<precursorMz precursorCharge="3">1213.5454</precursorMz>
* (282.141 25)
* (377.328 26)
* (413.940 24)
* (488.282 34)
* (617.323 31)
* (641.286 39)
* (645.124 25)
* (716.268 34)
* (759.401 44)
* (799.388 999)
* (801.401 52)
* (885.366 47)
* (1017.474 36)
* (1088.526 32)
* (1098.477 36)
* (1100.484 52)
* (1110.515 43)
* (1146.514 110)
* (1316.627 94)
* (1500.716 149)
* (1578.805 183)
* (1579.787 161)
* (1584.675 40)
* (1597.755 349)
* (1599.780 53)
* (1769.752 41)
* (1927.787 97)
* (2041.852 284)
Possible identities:
- DLDENEVERPEEENASANPPSGIEEEAAENGVAK: 0.90
PTMs: none | Theoretical neutral mass: 3637.6140 Da | Precursor mass error: +0.1 ppm | Matched intensity: 83% | Bond coverage: 13 of 33 | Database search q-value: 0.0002 | Protein match: Pre-mRNA 3'-end-processing factor FIP1 (Fip1l1, Q9D824) | Order not shown by the fragments: D1-E6, V7-R9, P10-E13, N14-A15, S16-A17, P20-S21, G22-I23, N30-K34
Peak annotations:
y5 488.282
y6 +E 617.323
y8 +AA 759.401
y10 +EE 1017.474
y11 +E 1146.514
y13 +GI 1316.627
y15 +PS 1500.716
y16 +P 1597.755
y16²⁺ 799.388
b6 716.268
b9 +VER 1100.484
b13 1584.675
b15 +NA 1769.752
b15²⁺ 885.366
b17 +SA 1927.787
b18 +N 2041.852
y16-H2O 1579.787

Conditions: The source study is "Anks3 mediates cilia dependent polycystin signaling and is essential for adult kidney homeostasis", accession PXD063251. The sample originates from Mus musculus. Recorded for this sample: strain: Pkd1 flox/flox; Pax8rtTA; TetOCre; material: primary kidney cell culture; extract: anti-Anks3 immunoprecipitate, 75 kDa gel band. Proteins were cut into peptides with trypsin. The instrument was Q Exactive Plus.